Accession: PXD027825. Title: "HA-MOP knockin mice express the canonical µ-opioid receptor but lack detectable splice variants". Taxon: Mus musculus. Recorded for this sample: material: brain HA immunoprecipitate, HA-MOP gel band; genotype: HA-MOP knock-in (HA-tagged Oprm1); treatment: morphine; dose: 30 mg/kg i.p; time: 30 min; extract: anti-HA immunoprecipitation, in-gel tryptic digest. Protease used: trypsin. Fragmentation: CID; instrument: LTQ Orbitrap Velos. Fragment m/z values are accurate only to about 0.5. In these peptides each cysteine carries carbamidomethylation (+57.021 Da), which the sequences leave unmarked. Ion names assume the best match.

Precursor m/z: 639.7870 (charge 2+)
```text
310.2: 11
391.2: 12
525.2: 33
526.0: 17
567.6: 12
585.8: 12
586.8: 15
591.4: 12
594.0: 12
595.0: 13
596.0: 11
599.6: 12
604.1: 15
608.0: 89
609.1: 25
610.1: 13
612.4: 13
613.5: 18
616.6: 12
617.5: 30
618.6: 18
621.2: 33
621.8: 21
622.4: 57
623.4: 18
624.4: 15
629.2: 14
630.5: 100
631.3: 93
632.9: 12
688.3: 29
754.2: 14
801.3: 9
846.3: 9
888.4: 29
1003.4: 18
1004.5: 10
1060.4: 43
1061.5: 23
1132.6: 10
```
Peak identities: 310.2: y2 +YK, 525.2: y4 +SQ, 688.3: y5 +Y, 801.3: y6 +L, 888.4: y7 +S, 1003.4: y8 +D, 1060.4: y9 +G, 391.2: b4, 754.2: b7 +SLY, 630.5: p-H2O++, 1004.5: y8 13C, 1061.5: y9 13C
Proposed sequence: M[+15.9949]AGDSLYSQYK [firm, 99%]
Chemical formula: C55H83N13O20S
Calculated mass: 1277.5598 Da
Error: -0.3 ppm
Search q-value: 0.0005